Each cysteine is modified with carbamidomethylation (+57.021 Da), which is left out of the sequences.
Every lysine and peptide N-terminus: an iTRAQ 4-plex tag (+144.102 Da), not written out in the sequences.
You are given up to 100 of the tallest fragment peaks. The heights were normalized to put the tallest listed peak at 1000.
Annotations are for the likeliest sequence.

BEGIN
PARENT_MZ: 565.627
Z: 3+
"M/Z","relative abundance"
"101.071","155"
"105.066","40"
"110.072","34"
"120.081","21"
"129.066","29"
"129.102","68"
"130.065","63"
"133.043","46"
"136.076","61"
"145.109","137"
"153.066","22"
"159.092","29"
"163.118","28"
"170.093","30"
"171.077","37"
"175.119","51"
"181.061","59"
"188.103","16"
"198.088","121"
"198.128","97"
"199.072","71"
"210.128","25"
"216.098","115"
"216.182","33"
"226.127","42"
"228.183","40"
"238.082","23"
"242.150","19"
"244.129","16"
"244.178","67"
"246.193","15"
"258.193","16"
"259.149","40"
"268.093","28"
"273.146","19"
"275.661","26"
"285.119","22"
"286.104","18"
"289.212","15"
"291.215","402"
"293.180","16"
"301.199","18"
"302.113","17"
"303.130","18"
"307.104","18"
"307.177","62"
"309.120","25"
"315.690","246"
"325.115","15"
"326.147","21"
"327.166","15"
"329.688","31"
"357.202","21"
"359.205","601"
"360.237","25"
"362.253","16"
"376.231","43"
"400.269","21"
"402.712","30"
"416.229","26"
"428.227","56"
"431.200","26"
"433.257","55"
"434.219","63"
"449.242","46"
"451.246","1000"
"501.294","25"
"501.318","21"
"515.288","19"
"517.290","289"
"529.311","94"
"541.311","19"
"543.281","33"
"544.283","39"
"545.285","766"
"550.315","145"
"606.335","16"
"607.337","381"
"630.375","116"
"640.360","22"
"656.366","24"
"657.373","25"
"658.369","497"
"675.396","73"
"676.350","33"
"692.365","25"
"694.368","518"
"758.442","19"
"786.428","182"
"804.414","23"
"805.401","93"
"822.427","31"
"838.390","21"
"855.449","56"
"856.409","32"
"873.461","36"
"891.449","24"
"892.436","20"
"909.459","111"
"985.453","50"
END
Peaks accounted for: 101.071 immonium Q | 133.043 immonium C(cam) | 145.109 intact tag | 159.092 immonium W | 188.103 int. QS-CO | 198.088 int. QS-H2O | 216.098 int. QS | 216.182 a1 | 226.127 y2^2 | 242.150 int. LQ | 244.129 int. SGV | 244.178 b1 | 275.661 y3^2 | 285.119 int. SQS-H2O | 291.215 y1 | 302.113 int. DW | 303.130 int. SQS | 359.205 b2 | 402.712 y6-H2O^2 | 428.227 int. WLQ | 434.219 y2-NH3 | 451.246 y2 | 517.290 a3 | 545.285 b3 | 550.315 y3 | 607.337 y4 | 630.375 a4 | 640.360 b4-H2O | 658.369 b4 | 694.368 y5 | 786.428 b5 | 804.414 y6-H2O | 805.401 y6-NH3 | 822.427 y6 | 855.449 b6-H2O | 873.461 b6 | 891.449 y7-H2O | 892.436 y7-NH3 | 909.459 y7
Call: VDWLQSQSGVCK
Probability: 0.90
Other possibilities: none
Mods: only the fixed ones | Chemical formula: C68[13C]6H119N19[15N]2O22S | Calculated monoisotopic mass: 1693.8701 Da | Explained intensity: 74% | Protein: A-kinase anchor protein 3 (Akap3, O88987) | Protein's organism: Mus musculus | Order taken from the database: none

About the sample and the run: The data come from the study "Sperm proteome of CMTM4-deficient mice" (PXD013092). The sample was sourced from Mus musculus. Recorded for this sample: material: sperm; itraq mix: Cmtm4 knockout and wild type. For digestion, trypsin was used. For these measurements the instrument was Q Exactive.